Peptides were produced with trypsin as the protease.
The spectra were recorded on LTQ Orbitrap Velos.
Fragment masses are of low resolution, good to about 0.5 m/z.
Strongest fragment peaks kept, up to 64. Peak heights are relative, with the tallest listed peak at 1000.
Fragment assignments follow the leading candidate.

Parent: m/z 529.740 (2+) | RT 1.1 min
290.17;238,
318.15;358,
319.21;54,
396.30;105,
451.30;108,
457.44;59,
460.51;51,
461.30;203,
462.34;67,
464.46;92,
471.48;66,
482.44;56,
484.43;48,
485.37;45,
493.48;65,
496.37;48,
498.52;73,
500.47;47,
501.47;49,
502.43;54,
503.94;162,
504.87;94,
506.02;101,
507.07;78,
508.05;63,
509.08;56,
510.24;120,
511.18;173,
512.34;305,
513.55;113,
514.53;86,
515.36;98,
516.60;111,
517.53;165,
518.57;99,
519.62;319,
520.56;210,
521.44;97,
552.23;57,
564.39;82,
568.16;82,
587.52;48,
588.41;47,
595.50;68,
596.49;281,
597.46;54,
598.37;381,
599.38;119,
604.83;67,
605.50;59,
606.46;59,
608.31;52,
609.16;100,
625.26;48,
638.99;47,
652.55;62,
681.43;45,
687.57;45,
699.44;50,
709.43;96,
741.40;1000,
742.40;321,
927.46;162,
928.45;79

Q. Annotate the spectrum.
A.
451.30 y3
598.37 y4
741.40 y5
927.46 y6
464.46 y6^2
318.15 b2
461.30 b3
608.31 b4
290.17 a2
462.34 b3 13C
599.38 y4 13C
742.40 y5 13C
928.45 y6 13C

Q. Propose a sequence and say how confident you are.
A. MWE[Methyl]FFER [highly likely, 90%]

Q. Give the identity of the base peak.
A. That peak, m/z 741.40, is y5: the last 5 residues (EFFER), charge 1+.